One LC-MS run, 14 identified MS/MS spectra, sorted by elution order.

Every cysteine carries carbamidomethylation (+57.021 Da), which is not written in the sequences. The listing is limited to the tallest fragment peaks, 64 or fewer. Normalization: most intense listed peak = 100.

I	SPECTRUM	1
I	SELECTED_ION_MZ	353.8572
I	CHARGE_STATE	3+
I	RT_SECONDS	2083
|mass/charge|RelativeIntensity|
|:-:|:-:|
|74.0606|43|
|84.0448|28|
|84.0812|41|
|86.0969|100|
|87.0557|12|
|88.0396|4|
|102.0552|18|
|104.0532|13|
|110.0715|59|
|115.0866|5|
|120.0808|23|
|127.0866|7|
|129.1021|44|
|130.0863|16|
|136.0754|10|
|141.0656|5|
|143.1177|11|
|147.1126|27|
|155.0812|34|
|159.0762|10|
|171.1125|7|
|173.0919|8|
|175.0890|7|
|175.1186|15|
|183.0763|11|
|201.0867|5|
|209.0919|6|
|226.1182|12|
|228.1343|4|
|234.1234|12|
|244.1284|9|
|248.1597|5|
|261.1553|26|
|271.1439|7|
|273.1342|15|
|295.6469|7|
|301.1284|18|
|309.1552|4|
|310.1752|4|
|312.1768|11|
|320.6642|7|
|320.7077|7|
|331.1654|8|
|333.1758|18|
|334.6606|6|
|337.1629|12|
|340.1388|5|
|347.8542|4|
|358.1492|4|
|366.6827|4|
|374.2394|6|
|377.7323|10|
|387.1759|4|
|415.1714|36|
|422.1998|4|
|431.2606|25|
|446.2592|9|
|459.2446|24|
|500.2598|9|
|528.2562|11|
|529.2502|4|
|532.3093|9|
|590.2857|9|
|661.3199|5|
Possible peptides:
  HYGGLTGLNK | 0.99
Peak annotations: y_1(2+) = 74.0606; imm(K-NH3) = 84.0812; imm(L/I) = 86.0969; imm(N) = 87.0557; imm(H) = 110.0715; y_1-H2O = 129.1021; y_1-NH3 = 130.0863; imm(Y) = 136.0754; internal TG-H2O = 141.0656; internal GL-CO = 143.1177; y_1 = 147.1126; internal TG = 159.0762; internal GL = 171.1125; internal LN = 228.1343; y_2-NH3 = 244.1284; y_2 = 261.1553; a_2 = 273.1342; b_2 = 301.1284; b_7-H2O(2+) = 334.6606; b_3-H2O = 340.1388; parent-H2O(3+) = 347.8542; b_3 = 358.1492; y_3 = 374.2394; a_4 = 387.1759; b_4 = 415.1714; y_4 = 431.2606; a_5 = 500.2598; b_5 = 528.2562; y_5 = 532.3093

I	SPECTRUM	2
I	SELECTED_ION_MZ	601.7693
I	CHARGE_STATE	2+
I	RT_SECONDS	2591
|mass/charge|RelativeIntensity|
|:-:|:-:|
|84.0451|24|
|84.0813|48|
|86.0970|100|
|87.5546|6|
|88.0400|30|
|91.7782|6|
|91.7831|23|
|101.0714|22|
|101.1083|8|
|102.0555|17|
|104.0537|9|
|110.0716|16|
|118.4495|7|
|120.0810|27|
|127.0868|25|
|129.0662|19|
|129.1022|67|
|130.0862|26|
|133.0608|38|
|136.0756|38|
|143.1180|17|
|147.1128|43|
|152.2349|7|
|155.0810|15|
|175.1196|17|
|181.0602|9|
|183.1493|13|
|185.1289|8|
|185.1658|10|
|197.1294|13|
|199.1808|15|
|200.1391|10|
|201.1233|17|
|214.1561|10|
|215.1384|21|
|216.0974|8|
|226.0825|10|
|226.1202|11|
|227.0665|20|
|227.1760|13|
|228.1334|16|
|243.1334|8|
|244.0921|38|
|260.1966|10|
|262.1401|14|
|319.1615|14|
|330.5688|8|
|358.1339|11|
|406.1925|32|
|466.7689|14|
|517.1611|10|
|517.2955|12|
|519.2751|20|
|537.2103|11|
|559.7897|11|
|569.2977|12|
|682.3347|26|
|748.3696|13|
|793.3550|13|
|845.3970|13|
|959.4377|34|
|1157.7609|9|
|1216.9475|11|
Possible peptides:
  DQNYYLSGDK | 0.99
Peak annotations: imm(Q-NH3) = 84.0451; imm(K-NH3) = 84.0813; imm(L/I) = 86.0970; a_1 = 88.0400; imm(Q) = 101.0714; imm(K) = 101.1083; y_1-H2O = 129.1022; y_1-NH3 = 130.0862; imm(Y) = 136.0756; y_1 = 147.1128; a_2 = 216.0974; b_2-H2O = 226.0825; b_2-NH3 = 227.0665; b_2 = 244.0921; y_2 = 262.1401; y_3 = 319.1615; b_3 = 358.1339; y_4 = 406.1925; y_5 = 519.2751; y_6 = 682.3347; y_7 = 845.3970; y_8 = 959.4377

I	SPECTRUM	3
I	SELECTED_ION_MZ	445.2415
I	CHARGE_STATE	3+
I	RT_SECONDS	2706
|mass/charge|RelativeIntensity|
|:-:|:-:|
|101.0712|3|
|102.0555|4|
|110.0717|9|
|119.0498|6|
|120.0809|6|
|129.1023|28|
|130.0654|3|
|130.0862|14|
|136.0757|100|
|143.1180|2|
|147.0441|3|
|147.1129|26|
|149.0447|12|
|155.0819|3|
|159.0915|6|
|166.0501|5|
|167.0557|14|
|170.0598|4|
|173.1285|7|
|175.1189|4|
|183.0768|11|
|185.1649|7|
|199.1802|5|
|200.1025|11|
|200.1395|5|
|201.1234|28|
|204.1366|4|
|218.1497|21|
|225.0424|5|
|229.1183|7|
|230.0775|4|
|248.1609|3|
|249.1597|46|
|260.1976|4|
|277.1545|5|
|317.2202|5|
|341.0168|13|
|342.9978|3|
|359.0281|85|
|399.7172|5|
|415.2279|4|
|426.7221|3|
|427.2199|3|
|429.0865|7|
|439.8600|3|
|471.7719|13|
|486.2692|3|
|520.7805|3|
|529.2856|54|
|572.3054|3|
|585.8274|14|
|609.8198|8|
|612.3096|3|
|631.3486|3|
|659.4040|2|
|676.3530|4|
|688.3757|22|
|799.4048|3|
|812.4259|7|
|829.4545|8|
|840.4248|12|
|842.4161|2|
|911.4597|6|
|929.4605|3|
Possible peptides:
  YIDITRPQEAK | 0.99
Peak annotations: imm(Q) = 101.0712; imm(E) = 102.0555; y_1-H2O = 129.1023; y_1-NH3 = 130.0862; imm(Y) = 136.0757; y_1 = 147.1129; y_2-H2O = 200.1395; y_2-NH3 = 201.1234; y_2 = 218.1497; internal ID = 229.1183; a_2 = 249.1597; b_2 = 277.1545; y_7(2+) = 415.2279; y_8(2+) = 471.7719; internal DITR = 486.2692; y_9(2+) = 529.2856; y_5 = 572.3054; y_10(2+) = 585.8274; y_7-NH3 = 812.4259; y_7 = 829.4545

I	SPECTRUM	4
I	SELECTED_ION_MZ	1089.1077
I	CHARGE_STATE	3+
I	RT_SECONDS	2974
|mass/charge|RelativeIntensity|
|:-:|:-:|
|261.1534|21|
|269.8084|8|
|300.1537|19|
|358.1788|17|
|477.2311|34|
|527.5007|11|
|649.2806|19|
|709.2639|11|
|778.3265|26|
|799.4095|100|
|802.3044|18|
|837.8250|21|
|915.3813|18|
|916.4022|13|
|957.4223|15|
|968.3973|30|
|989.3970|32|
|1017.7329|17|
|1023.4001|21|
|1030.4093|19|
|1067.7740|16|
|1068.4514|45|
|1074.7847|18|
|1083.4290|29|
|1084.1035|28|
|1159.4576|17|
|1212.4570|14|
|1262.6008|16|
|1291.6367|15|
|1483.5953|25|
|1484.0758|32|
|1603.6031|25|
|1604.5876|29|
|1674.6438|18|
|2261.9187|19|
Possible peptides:
  TPTPLM[Oxidation]ANDSTETSEAGEEEEDHEGDSENK | 0.90
Peak annotations: y_2 = 261.1534; b_3 = 300.1537; internal PLM[Oxidation] = 358.1788; y_4 = 477.2311; y_6 = 649.2806; y_12(2+) = 709.2639; y_7 = 778.3265; y_14(2+) = 802.3044; y_15(2+) = 837.8250; y_8 = 915.3813; b_9 = 957.4223; y_27(3+) = 989.3970; y_9 = 1030.4093; parent-CH4SO(3+) = 1067.7740; parent-NH3(3+) = 1083.4290; y_10 = 1159.4576; y_22(2+) = 1212.4570; y_27(2+) = 1483.5953; y_14 = 1603.6031; y_15 = 1674.6438

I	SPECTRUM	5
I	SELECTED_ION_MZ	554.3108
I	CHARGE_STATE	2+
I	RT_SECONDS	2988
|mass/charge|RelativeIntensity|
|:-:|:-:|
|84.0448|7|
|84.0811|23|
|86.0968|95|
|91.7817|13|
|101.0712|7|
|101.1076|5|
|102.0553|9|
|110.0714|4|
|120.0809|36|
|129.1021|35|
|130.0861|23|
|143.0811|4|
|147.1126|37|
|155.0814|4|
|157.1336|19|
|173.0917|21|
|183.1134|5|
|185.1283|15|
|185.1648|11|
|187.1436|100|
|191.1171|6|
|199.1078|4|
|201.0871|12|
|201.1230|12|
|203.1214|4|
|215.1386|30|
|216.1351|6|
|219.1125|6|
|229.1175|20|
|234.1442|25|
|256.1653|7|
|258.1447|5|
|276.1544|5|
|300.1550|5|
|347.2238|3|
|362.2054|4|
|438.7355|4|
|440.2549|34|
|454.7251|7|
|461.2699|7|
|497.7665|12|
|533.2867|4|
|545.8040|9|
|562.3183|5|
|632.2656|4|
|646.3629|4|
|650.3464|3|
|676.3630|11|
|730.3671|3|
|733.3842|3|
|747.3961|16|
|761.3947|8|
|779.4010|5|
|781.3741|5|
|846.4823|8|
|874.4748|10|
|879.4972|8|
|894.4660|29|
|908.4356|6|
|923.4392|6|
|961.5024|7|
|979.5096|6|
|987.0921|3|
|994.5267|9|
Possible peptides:
  IDAFRASLSK | 0.99
Peak annotations: imm(K-NH3) = 84.0811; imm(L/I) = 86.0968; imm(K) = 101.1076; imm(F) = 120.0809; y_1-H2O = 129.1021; y_1-NH3 = 130.0861; y_1 = 147.1126; internal AF-CO = 191.1171; a_2 = 201.1230; y_2-H2O = 216.1351; internal AF = 219.1125; b_2 = 229.1175; y_2 = 234.1442; b_3 = 300.1550; y_3 = 347.2238; y_8(2+) = 440.2549; y_9(2+) = 497.7665; parent-NH3(2+) = 545.8040; b_7 = 761.3947; a_8 = 846.4823; b_8 = 874.4748; y_8 = 879.4972; b_9 = 961.5024; y_9 = 994.5267

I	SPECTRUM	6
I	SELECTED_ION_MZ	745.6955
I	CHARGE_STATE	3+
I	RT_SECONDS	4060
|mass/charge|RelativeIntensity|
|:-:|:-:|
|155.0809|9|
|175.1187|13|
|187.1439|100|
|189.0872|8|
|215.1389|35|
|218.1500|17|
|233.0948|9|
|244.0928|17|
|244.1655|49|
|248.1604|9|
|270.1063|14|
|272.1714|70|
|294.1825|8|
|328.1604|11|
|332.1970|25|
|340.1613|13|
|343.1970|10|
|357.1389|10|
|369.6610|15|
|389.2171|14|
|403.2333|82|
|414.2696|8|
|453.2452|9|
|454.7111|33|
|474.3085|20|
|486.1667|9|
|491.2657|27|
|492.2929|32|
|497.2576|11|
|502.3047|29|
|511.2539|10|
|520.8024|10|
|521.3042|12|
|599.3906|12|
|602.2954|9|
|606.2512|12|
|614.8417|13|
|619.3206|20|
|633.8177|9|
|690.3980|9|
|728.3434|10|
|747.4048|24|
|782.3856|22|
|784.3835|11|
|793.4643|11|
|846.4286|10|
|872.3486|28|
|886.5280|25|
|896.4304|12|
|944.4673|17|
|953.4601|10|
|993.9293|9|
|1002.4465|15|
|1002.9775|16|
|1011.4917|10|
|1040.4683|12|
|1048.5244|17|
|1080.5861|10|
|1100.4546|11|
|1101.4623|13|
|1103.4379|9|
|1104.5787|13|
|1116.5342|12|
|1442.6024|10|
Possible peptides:
  TLQITHVSEADSGNYQCIAK | 0.99
Peak annotations: a_2 = 187.1439; b_2 = 215.1389; y_2 = 218.1500; b_3 = 343.1970; y_4 = 491.2657; y_5-NH3 = 602.2954; y_5 = 619.3206; y_6 = 782.3856; b_7 = 793.4643; y_7 = 896.4304; y_8 = 953.4601; y_18-NH3(2+) = 1002.4465; y_9 = 1040.4683; b_10 = 1080.5861; y_13 = 1442.6024

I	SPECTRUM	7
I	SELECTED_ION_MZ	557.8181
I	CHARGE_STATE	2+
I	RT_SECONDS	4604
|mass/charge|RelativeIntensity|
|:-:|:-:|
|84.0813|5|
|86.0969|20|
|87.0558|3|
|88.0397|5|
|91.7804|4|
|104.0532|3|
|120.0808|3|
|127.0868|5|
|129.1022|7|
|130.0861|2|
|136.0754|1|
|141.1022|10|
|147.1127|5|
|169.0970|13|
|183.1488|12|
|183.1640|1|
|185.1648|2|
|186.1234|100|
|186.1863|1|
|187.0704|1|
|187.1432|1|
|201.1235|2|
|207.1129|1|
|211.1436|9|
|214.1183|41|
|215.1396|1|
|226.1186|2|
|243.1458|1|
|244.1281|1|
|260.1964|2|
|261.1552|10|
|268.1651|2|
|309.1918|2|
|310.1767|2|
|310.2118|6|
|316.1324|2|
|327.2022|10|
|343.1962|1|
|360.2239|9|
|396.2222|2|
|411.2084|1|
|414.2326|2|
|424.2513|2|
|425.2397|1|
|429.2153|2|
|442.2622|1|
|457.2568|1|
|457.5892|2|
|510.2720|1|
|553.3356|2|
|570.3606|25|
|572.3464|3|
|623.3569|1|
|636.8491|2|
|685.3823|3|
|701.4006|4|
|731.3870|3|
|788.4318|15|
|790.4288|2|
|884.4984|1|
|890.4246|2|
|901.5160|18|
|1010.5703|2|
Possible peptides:
  NVLSMPIVNK | 0.99
Peak annotations: imm(K-NH3) = 84.0813; imm(L/I) = 86.0969; a_1 = 87.0558; imm(M) = 104.0532; y_1-H2O = 129.1022; y_1-NH3 = 130.0861; y_1 = 147.1127; internal PI-CO = 183.1488; a_2 = 186.1234; internal LS = 201.1235; internal PI = 211.1436; b_2 = 214.1183; y_2-H2O = 243.1458; y_2-NH3 = 244.1281; y_2 = 261.1552; b_3-H2O = 309.1918; b_3-NH3 = 310.1767; internal PIV = 310.2118; internal SMP = 316.1324; b_3 = 327.2022; y_3-NH3 = 343.1962; y_3 = 360.2239; b_4-H2O = 396.2222; b_4 = 414.2326; internal PIVN = 424.2513; internal LSMP = 429.2153; y_5-NH3 = 553.3356; y_5 = 570.3606; y_6 = 701.4006; y_7 = 788.4318; y_8 = 901.5160

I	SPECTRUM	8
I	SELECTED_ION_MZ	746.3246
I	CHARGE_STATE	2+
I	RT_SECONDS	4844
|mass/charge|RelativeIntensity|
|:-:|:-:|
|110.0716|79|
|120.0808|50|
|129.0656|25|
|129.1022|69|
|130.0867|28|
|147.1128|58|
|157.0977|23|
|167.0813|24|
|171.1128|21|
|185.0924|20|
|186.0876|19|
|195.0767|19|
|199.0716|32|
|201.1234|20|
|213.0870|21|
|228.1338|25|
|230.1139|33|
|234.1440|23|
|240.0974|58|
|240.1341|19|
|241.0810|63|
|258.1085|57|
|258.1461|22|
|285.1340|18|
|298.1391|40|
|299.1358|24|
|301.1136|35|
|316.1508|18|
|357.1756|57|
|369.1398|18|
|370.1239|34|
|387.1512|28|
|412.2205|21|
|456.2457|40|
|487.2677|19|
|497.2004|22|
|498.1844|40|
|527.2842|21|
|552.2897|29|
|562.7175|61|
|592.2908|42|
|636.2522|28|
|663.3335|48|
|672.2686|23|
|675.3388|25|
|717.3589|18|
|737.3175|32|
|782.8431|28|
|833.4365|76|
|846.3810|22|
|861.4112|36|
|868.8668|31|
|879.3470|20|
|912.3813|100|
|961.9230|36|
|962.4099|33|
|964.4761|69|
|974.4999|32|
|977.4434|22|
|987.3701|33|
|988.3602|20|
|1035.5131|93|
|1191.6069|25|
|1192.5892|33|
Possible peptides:
  QEEQMETEHFAL | 0.90
Peak annotations: imm(H) = 110.0716; imm(F) = 120.0808; a_2 = 230.1139; b_2-H2O = 240.0974; b_2-NH3 = 241.0810; b_2 = 258.1085; b_3-H2O = 369.1398; b_3-NH3 = 370.1239; b_3 = 387.1512; y_4 = 487.2677; b_4-H2O = 497.2004; b_4-NH3 = 498.1844; b_9-H2O(2+) = 562.7175; b_10-H2O(2+) = 636.2522; b_11-NH3(2+) = 672.2686; y_6 = 717.3589; parent-H2O(2+) = 737.3175; y_8 = 977.4434; b_8-H2O = 987.3701; b_8-NH3 = 988.3602
Further peaks fit a co-eluting peptide: ADIGVAMGIAGSDVSK/2 at m/z 745.88, with y_1 = 147.1128; y_2 = 234.1440; b_4 = 357.1756; b_5 = 456.2457; b_6 = 527.2842; y_6 = 592.2908; y_7 = 663.3335; y_9 = 833.4365; y_10 = 964.4761; y_11 = 1035.5131; y_13 = 1191.6069

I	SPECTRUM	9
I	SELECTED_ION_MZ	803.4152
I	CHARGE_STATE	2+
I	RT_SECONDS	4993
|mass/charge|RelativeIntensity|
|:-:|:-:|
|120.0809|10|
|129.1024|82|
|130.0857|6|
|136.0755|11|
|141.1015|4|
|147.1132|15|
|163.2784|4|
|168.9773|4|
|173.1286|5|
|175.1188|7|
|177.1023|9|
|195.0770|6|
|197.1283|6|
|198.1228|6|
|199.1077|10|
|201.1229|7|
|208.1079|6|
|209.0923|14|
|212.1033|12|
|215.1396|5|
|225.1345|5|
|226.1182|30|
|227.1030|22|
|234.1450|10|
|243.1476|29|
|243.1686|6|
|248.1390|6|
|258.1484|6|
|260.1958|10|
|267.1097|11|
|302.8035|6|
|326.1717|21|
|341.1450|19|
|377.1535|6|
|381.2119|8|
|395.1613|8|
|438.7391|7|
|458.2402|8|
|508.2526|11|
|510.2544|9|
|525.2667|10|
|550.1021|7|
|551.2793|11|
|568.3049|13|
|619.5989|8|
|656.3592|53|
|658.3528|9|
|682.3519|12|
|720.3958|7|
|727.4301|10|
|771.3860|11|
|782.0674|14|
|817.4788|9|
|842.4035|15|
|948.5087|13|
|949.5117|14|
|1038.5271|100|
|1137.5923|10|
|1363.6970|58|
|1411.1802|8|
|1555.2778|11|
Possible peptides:
  KNPEVPVNFAEFSK | 0.99
Peak annotations: imm(F) = 120.0809; y_1-H2O = 129.1024; y_1-NH3 = 130.0857; y_1 = 147.1132; b_2-H2O = 225.1345; b_2-NH3 = 226.1182; y_2 = 234.1450; b_2 = 243.1476; internal PEV = 326.1717; internal NPE = 341.1450; y_3 = 381.2119; internal PVNF = 458.2402; y_4 = 510.2544; b_5-NH3 = 551.2793; b_5 = 568.3049; y_12(2+) = 682.3519; y_7 = 842.4035; y_9 = 1038.5271; y_10 = 1137.5923; y_12 = 1363.6970

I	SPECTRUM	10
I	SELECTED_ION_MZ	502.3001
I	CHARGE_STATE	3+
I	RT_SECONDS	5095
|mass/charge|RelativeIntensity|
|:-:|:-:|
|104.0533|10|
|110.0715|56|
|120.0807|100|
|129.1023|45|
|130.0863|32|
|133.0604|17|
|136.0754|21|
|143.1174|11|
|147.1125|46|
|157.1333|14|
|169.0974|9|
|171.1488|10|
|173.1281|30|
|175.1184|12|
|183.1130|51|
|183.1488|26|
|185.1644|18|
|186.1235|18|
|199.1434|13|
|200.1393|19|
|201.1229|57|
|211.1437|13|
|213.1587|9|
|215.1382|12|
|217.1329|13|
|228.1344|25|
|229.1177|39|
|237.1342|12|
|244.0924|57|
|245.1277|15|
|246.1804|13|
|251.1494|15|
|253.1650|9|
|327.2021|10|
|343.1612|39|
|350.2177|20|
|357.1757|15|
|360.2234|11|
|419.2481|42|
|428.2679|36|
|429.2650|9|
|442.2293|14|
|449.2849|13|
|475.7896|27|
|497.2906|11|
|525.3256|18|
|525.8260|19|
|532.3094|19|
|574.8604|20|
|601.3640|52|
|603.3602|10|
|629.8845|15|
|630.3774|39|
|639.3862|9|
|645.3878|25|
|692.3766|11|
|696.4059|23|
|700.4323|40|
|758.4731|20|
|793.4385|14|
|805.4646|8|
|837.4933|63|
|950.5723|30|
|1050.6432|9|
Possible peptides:
  LDQVVIHVGALNVK | 0.99
Peak annotations: imm(H) = 110.0715; y_1-H2O = 129.1023; y_1-NH3 = 130.0863; y_1 = 147.1125; internal VV-CO = 171.1488; internal VI-CO = 185.1644; internal VV = 199.1434; internal QV-CO = 200.1393; a_2 = 201.1229; internal VI = 213.1587; internal QV = 228.1344; b_2 = 229.1177; internal HV = 237.1342; internal DQ = 244.0924; y_2 = 246.1804; internal IH = 251.1494; internal QVV = 327.2021; internal DQV = 343.1612; internal VIH = 350.2177; b_3 = 357.1757; y_3 = 360.2234; y_8(2+) = 419.2481; internal DQVV = 442.2293; internal VVIH = 449.2849; y_9(2+) = 475.7896; y_10(2+) = 525.3256; y_10(2+) iso1 = 525.8260; y_11(2+) = 574.8604; y_6 = 601.3640; y_12-NH3(2+) = 630.3774; y_13(2+) = 696.4059; y_7 = 700.4323; y_8 = 837.4933; y_9 = 950.5723

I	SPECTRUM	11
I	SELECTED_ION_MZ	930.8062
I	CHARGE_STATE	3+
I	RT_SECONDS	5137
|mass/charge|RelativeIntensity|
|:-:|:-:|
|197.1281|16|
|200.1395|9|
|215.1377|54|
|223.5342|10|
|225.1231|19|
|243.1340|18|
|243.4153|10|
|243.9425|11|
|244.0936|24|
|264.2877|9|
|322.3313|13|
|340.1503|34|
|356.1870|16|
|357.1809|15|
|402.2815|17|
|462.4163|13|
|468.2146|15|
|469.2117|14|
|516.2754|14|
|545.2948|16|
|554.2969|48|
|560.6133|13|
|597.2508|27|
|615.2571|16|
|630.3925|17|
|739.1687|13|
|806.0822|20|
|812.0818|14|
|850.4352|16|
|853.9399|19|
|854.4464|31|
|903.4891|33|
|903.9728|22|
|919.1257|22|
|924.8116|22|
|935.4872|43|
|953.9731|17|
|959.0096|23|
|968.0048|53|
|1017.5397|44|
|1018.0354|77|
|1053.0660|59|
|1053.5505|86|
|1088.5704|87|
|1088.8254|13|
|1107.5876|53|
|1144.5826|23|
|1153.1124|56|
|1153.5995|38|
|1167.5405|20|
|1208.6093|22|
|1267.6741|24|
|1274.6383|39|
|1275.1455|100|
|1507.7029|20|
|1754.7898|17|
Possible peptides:
  EIDQEAAVEVSQLRDPQHDLDRVK | 0.90
Peak annotations: a_2 = 215.1377; b_2-H2O = 225.1231; b_2 = 243.1340; internal DQ = 244.0936; b_3-H2O = 340.1503; y_3 = 402.2815; b_4-H2O = 468.2146; y_9-H2O(2+) = 545.2948; y_9(2+) = 554.2969; b_5-H2O = 597.2508; b_5 = 615.2571; y_5 = 630.3925; y_14(2+) = 853.9399; y_14(2+) iso1 = 854.4464; y_15(2+) = 903.4891; parent-H2O(3+) = 924.8116; y_16-H2O(2+) = 959.0096; y_16(2+) = 968.0048; y_17(2+) = 1017.5397; y_17(2+) iso1 = 1018.0354; y_18(2+) = 1053.0660; y_19(2+) = 1088.5704; y_9 = 1107.5876; y_20-NH3(2+) = 1144.5826; y_21-NH3(2+) = 1208.6093; y_22(2+) = 1274.6383; y_22(2+) iso1 = 1275.1455

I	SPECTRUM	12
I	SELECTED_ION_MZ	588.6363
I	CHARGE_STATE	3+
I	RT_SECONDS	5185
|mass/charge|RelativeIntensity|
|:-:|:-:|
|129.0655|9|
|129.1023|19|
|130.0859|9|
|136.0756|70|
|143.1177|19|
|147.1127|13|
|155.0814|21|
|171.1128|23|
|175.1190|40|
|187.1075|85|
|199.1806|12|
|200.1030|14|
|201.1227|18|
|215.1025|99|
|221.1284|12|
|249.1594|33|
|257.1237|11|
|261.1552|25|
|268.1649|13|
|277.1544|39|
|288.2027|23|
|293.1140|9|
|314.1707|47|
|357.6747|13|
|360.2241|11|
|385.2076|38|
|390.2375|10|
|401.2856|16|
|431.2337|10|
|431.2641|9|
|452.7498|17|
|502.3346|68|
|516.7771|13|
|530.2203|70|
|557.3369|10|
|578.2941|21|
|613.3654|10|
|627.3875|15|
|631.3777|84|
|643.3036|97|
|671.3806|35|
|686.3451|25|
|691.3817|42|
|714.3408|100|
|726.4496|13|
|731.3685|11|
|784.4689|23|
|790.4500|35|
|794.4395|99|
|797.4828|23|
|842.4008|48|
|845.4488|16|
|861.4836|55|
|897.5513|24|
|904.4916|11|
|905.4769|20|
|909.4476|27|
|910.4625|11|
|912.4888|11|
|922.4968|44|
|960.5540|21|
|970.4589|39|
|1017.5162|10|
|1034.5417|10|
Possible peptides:
  DREELAQQYETILR | 0.99
Peak annotations: imm(Y) = 136.0756; y_1 = 175.1190; internal AQ = 200.1030; internal QQ = 257.1237; y_2 = 288.2027; internal YE = 293.1140; b_6(2+) = 357.6747; y_3 = 401.2856; y_7-H2O(2+) = 452.7498; y_4 = 502.3346; y_8-H2O(2+) = 516.7771; b_4 = 530.2203; y_5-H2O = 613.3654; y_5 = 631.3777; b_5 = 643.3036; a_6 = 686.3451; b_6 = 714.3408; y_6 = 794.4395; b_7 = 842.4008; y_7-H2O = 904.4916; y_7-NH3 = 905.4769; y_7 = 922.4968; b_8 = 970.4589
Further peaks fit a co-eluting peptide: DVVAVIM[Oxidation]AVNK/2 at m/z 587.83, with y_1 = 147.1127; b_2 = 215.1025; y_2 = 261.1552; b_3 = 314.1707; y_3 = 360.2241; b_4 = 385.2076; y_4 = 431.2641; y_5 = 578.2941; y_6 = 691.3817; y_7 = 790.4500; y_8 = 861.4836; y_9 = 960.5540

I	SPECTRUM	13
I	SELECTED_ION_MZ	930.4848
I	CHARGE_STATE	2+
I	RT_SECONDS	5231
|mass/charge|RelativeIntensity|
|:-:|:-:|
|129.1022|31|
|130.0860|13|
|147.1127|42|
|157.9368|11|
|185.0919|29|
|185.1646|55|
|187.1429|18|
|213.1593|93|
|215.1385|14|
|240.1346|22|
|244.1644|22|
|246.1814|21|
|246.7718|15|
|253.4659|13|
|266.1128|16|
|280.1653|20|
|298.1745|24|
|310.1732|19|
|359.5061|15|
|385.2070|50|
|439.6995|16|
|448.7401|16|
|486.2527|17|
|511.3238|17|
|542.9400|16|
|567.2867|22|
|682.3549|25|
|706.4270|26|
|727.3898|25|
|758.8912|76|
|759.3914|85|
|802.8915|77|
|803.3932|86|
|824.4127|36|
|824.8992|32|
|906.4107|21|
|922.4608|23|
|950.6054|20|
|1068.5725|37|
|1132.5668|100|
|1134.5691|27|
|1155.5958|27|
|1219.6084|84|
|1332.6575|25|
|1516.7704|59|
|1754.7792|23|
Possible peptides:
  VLMPSLSPTM[Oxidation]EQGNIVK | 0.90
Peak annotations: y_1-H2O = 129.1022; y_1-NH3 = 130.0860; y_1 = 147.1127; a_2 = 185.1646; b_2 = 213.1593; y_2 = 246.1814; internal PSL-H2O = 280.1653; internal PSL = 298.1745; internal PSLS = 385.2070; y_14(2+) = 758.8912; y_14(2+) iso1 = 759.3914; y_15(2+) = 824.4127; y_10-CH4SO = 1068.5725; y_10 = 1132.5668; y_11-CH4SO = 1155.5958; y_11 = 1219.6084; y_14 = 1516.7704

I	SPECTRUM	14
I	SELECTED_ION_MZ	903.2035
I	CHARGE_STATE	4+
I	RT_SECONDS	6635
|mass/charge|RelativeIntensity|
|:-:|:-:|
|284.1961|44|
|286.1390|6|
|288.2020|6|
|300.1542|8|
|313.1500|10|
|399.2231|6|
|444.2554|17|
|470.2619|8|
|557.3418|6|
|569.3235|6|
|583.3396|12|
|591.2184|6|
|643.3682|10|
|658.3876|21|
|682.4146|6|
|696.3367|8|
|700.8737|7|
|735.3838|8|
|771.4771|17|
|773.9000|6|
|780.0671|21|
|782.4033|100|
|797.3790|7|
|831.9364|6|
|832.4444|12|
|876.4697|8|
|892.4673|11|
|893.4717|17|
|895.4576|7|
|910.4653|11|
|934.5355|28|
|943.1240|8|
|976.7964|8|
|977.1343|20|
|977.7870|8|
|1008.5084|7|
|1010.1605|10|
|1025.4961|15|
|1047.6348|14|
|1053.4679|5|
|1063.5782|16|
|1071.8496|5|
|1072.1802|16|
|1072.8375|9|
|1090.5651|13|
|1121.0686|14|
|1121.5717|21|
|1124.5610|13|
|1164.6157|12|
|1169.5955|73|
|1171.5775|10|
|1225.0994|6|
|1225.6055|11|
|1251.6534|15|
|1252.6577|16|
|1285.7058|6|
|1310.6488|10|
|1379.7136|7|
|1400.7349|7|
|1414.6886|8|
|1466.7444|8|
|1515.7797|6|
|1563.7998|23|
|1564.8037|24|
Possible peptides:
  ALVIGEVTSGGCQPPQTYHVDDTHLYITIPTAR | 0.99
Peak annotations: b_3 = 284.1961; internal GEV = 286.1390; internal IGE = 300.1542; internal VIGE = 399.2231; y_4 = 444.2554; y_5 = 557.3418; b_6 = 583.3396; y_11(2+) = 643.3682; y_6 = 658.3876; b_7 = 682.4146; y_12(2+) = 700.8737; y_7 = 771.4771; y_20(3+) = 780.0671; y_15(2+) = 876.4697; y_8 = 934.5355; y_25(3+) = 943.1240; y_26(3+) = 976.7964; y_26(3+) iso1 = 977.1343; y_17(2+) = 1008.5084; y_9 = 1047.6348; y_29(3+) = 1071.8496; y_29(3+) iso1 = 1072.1802; y_19(2+) = 1121.0686; y_19(2+) iso1 = 1121.5717; y_20(2+) = 1169.5955; y_21-NH3(2+) = 1225.0994; y_21-NH3(2+) iso1 = 1225.6055; y_11 = 1285.7058; y_12 = 1400.7349; b_15 = 1466.7444; y_13 = 1515.7797
Further peaks fit a co-eluting peptide: AAVPSGASTGIYEALELR/2 at m/z 902.98, with y_2 = 288.2020; y_7 = 893.4717; y_9 = 1063.5782; y_11 = 1251.6534; y_13 = 1379.7136; y_15 = 1563.7998

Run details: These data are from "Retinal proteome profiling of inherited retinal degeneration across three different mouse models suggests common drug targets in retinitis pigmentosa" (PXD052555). Biological source: Mus musculus. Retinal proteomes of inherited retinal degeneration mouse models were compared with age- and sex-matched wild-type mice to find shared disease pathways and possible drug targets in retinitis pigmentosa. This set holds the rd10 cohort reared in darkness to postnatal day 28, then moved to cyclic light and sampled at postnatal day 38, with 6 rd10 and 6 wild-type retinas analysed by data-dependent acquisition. Conditions of this sample: material: retina; genotype: wild type; health: healthy; time: postnatal day 38; setting: dark rearing to postnatal day 28, then cyclic light rearing for 9 days; sex: female. Proteolysis: trypsin. The instrument in this experiment was Q Exactive; ions were fragmented by HCD.